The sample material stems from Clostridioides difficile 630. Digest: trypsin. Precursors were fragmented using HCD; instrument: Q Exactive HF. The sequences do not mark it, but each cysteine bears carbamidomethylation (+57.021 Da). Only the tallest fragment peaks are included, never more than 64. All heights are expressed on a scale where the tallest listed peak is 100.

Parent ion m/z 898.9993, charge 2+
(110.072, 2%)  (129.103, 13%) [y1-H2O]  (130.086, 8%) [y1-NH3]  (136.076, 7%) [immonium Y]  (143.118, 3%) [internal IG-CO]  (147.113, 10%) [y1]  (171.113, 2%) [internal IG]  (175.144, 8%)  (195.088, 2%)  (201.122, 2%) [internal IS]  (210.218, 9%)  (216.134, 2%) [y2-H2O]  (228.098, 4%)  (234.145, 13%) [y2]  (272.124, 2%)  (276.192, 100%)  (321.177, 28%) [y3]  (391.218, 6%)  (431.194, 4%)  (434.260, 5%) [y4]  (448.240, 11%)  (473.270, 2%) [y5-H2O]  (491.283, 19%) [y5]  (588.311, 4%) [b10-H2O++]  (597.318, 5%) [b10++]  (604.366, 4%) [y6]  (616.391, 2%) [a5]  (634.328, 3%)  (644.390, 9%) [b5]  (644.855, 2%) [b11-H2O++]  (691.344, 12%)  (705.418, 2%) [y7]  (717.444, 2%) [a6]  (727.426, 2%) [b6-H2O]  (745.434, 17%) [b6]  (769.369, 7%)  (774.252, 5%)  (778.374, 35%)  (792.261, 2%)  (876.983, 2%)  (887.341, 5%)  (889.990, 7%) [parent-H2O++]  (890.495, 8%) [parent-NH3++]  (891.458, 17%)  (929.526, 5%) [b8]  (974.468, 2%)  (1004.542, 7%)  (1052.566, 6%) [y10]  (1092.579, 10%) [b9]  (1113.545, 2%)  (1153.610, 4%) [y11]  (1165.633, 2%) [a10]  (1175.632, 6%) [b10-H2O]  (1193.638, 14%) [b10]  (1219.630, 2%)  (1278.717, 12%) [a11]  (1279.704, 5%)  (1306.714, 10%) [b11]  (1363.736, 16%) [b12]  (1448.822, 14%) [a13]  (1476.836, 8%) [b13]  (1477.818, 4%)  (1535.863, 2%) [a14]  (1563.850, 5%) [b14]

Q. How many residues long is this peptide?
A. The peptide has 16 residues.

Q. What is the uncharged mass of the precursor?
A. The neutral mass is 1795.984 Da, from (m/z − 1.00728) × 2.

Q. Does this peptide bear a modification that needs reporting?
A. Negative.

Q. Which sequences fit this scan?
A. RLNFITPSYTIGISSK - 99%

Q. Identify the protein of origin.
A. Aminotransferase (aspC, Q18CJ7), residues 5 to 20.

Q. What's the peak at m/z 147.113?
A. m/z 147.113: y1, the last residue (K), charge 1+.

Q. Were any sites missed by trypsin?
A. No cut occurred after R1, so the count is 1.